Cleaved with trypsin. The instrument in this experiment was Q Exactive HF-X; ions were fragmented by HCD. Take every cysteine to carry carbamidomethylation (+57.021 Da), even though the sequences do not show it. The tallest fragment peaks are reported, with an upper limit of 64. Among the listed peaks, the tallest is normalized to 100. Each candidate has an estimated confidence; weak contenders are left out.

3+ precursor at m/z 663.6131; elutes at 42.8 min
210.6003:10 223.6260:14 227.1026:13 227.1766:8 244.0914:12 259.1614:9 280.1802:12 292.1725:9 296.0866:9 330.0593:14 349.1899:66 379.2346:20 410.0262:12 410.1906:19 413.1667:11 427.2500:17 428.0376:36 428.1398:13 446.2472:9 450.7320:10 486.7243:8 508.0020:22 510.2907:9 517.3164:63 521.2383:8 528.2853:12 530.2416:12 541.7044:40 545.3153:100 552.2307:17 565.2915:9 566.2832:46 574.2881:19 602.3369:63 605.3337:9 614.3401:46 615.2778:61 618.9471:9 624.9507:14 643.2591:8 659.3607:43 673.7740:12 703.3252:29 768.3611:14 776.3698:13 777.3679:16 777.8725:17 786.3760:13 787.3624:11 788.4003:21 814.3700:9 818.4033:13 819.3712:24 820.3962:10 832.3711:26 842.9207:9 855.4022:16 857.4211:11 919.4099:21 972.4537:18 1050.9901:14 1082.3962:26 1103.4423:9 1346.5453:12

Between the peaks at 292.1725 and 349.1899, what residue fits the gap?
The interval measures 57.0174 and matches glycine (G), residue mass 57.0215.

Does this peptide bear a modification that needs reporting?
Yep: a heavy SILAC label on R1, phosphorylation on S9, oxidation on M14 and a SILAC label on K17.

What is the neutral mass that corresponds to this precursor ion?
A neutral mass of 1987.817 Da follows from (m/z − 1.00728) × 3.

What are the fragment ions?
y2 +EK[Label:2H(4)]: 280.1802
y3 +F: 427.2500
y4 +M[Oxidation]: 574.2881
y5 +E: 703.3252
y6 +E: 832.3711
y7 +S: 919.4099
b2 +R[Label:13C(6)]E: 292.1725
b3 +G: 349.1899
b4 +P: 446.2472
b4²⁺: 223.6260
b5 +V: 545.3153
b6 +G: 602.3369
b7 +G: 659.3607
b8 +E: 788.4003
y4-CH4SO: 510.2907
y6-H2O: 814.3700
y7-CH4SO: 855.4022
y9-H3PO4: 1103.4423
y9-H3PO4²⁺: 552.2307
y12-H3PO4: 1346.5453
y12-H3PO4²⁺: 673.7740
b5-NH3: 528.2853
b9-H3PO4: 857.4211
b10-H3PO4: 972.4537
b10-H3PO4²⁺: 486.7243
b11-H3PO4²⁺: 530.2416
a5: 517.3164
internal-GGE: 244.0914

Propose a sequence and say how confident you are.
R[Label:13C(6)]EGPVGGES[Phospho]DSEEM[Oxidation]FEK[Label:2H(4)] (high, 98%)

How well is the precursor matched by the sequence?
m/z (calc) = 663.6111; error = +3.0 ppm.

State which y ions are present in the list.
y2, y3, y4, y5, y6 and y7.